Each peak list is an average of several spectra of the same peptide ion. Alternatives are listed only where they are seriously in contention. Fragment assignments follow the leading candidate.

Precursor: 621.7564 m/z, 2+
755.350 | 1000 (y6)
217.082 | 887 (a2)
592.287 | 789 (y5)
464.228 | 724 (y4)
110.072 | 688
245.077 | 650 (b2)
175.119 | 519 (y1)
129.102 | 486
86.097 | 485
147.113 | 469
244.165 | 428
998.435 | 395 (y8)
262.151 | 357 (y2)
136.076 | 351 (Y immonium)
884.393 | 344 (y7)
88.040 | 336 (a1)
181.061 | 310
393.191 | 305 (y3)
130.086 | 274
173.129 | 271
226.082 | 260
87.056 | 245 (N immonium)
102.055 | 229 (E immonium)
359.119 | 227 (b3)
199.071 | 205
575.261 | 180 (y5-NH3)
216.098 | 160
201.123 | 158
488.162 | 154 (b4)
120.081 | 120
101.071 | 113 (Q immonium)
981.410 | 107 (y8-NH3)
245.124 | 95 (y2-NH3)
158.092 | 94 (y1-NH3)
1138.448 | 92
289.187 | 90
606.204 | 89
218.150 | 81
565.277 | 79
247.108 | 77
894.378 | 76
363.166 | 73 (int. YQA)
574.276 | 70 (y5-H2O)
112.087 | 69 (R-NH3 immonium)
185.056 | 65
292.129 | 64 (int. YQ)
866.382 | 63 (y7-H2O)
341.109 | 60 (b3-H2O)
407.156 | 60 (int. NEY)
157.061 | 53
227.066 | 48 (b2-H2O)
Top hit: DENEYQAMSR (prob. 0.99)
Modified residues: none
Elemental formula: C49H75N15O21S
Monoisotopic mass: 1241.4983 Da
Intensity explained: 63%
Taxon: Escherichia coli

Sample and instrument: The biological source of the sample is Escherichia coli. The technique used to fragment the peptides was HCD.